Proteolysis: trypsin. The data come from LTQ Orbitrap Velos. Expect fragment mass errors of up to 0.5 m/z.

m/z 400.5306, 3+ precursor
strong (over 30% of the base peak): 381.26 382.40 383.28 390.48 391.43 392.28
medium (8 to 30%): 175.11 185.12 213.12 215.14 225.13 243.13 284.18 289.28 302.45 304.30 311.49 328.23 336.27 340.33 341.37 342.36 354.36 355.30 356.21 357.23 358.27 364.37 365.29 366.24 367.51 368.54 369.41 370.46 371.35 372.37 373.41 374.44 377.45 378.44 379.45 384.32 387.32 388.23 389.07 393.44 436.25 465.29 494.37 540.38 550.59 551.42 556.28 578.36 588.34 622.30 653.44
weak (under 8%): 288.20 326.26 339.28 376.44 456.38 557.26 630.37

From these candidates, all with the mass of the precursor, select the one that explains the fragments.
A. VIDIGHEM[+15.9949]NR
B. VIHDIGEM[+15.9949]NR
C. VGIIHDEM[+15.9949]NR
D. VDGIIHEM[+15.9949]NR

Answer: B (VIHDIGEM[+15.9949]NR). Matched ions (b and y): 9 for A, 13 for B, 9 for C and 7 for D.

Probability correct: 99%
Peaks accounted for:
- 175.11: y1
- 289.28: y2
- 436.25: y3
- 622.30: y5
- 494.37: y8++
- 213.12: b2
- 465.29: b4
- 578.36: b5
- 456.38: b8++